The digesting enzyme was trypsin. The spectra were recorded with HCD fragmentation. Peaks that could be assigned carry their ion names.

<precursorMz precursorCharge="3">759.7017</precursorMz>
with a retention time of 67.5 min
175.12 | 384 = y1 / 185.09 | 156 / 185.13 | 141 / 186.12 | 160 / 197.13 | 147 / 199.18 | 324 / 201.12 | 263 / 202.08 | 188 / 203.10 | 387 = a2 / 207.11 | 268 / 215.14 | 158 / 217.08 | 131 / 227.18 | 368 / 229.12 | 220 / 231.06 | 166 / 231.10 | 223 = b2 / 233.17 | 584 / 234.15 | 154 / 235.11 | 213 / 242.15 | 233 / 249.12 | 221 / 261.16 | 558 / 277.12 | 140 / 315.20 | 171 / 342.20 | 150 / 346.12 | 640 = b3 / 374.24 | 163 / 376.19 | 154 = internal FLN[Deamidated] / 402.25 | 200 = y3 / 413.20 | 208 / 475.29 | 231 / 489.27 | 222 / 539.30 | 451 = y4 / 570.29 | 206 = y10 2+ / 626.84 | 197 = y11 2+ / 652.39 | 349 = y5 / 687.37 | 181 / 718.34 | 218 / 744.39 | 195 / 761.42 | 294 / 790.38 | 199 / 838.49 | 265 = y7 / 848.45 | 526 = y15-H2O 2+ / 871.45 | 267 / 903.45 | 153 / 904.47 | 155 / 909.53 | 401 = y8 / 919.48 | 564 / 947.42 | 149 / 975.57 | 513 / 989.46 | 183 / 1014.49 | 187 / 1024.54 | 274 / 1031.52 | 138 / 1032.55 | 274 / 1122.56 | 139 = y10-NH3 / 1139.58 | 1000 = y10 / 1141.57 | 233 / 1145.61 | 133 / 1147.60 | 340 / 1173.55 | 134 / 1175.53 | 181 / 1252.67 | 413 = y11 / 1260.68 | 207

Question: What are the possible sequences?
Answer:
1. TEDMSNLSFLN[Deamidated]DASVLHNLR, very strong, 98%

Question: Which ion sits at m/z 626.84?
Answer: The peak at m/z 626.84 is y11 2+: the last 11 residues (LNDASVLHNLR), charge 2+.

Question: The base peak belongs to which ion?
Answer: The annotation at m/z 1139.58 is y10, which stands for the last 10 residues (NDASVLHNLR), charge 1+.